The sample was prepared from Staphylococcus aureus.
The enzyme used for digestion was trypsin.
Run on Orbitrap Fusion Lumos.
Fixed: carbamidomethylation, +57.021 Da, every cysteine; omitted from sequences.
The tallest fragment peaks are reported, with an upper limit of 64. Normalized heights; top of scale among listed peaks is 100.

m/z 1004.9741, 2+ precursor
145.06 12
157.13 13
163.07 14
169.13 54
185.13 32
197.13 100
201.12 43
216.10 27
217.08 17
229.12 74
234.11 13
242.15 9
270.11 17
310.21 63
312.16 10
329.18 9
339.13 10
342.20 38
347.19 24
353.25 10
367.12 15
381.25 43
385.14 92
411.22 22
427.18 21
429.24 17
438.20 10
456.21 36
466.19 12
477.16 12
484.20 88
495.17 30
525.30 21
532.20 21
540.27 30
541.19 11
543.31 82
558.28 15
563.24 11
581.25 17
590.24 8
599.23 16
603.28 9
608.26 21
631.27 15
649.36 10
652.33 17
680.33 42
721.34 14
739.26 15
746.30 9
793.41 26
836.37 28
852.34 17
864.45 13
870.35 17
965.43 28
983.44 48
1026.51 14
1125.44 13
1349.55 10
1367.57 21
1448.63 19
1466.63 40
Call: DLLSEYDFPGDDVPVIAGS (very strong, 99%)
Mods: none
Mass error: +1.2 ppm
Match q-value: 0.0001
Species: Staphylococcus aureus
Stretches of unproven order: D1-L2, P9-D12, P14-V15, G18-S19
Identified fragments:
y(2): 163.07
y(3): 234.11
y(4): 347.19
y(6): 543.31
y(11): 1026.51
b(2): 229.12
b(3): 342.20
b(4): 429.24
b(5): 558.28
b(6): 721.34
b(7): 836.37
b(8): 983.44
b(12): 1367.57
b(13): 1466.63
y(2)-H2O: 145.06
y(3)-H2O: 216.10
y(4)-H2O: 329.18
y(6)-H2O: 525.30
b(4)-H2O: 411.22
b(5)-H2O: 540.27
b(8)-H2O: 965.43
b(12)-H2O: 1349.55
b(13)-H2O: 1448.63
a(2): 201.12
int(IAG): 242.15
int(PGD): 270.11
int(PVI): 310.21
int(DVP): 312.16
int(PVIA): 381.25
int(PGDD): 385.14
int(DDVP): 427.18
int(PGDDV): 484.20
int(SEYD): 495.17